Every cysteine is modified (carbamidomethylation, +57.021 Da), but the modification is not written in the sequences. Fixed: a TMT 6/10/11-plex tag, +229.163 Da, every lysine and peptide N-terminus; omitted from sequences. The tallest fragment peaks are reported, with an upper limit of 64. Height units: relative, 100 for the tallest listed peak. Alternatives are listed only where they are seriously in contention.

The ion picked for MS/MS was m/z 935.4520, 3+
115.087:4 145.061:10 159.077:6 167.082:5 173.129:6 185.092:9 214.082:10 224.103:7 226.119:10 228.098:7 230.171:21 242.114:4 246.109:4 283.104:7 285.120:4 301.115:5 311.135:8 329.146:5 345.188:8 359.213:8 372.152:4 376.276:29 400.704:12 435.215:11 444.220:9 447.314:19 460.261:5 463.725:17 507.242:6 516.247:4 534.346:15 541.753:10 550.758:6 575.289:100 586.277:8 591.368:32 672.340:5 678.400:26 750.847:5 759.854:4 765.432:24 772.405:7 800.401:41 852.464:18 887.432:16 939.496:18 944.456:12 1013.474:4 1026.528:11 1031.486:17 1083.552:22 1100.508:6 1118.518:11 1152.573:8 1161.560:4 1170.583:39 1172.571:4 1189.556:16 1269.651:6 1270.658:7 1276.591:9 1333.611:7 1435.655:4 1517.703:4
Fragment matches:
y1+ +K	376.276
y2+ +A	447.314
y3+ +S	534.346
y4+ +G	591.368
y5+ +S	678.400
y6+ +S	765.432
y7+ +S	852.464
y8+ +S	939.496
y9+ +S	1026.528
y10+ +G	1083.552
y11+ +S	1170.583
y12+ +V	1269.651
b1+ +E	359.213
b2+ +T	460.261
b3+ +D	575.289
b4+ +P	672.340
b5+ +Q	800.401
b6+ +S	887.432
b7+ +G	944.456
b8+ +S	1031.486
b9+ +S	1118.518
b10+ +A	1189.556
b11+ +S	1276.591
b12+ +G	1333.611
y11-H2O+	1152.573
b8-H2O+	1013.474
b9-H2O+	1100.508
b14-H2O+	1517.703
a5+	772.405
a10+	1161.560
int(SG)	145.061
int(SA)	159.077
int(PQ)	226.119
int(SSA-H2O)	228.098
int(SSA)	246.109
intact tag	230.171
y12+ 13C	1270.658
Putative peptide: ETDPQSGSSASGTTVSGSSSSSGSAK
Confidence: almost certain
Other candidates: none found
Formula: C105[13C]8H188N30[15N]2O50; Theoretical neutral mass: 2803.3361 Da; Precursor error: -0.7 ppm; Share of listed intensity explained: 76%; Backbone bonds with an ion: 24 of 25; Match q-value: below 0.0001; Measured neutral mass: 2803.334 Da

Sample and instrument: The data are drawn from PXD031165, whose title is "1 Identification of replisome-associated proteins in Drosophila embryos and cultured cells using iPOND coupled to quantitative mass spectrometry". The analysed material came from Drosophila melanogaster. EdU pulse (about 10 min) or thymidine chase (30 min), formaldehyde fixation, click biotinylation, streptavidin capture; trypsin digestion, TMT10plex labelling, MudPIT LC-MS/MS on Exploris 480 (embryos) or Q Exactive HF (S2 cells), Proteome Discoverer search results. Experimental condition: extract: iPOND streptavidin pull-down of EdU-labelled nascent chromatin; multiplexed conditions: EdU pulse and thymidine chase replicates. The proteins had been digested by trypsin. Fragmentation = HCD.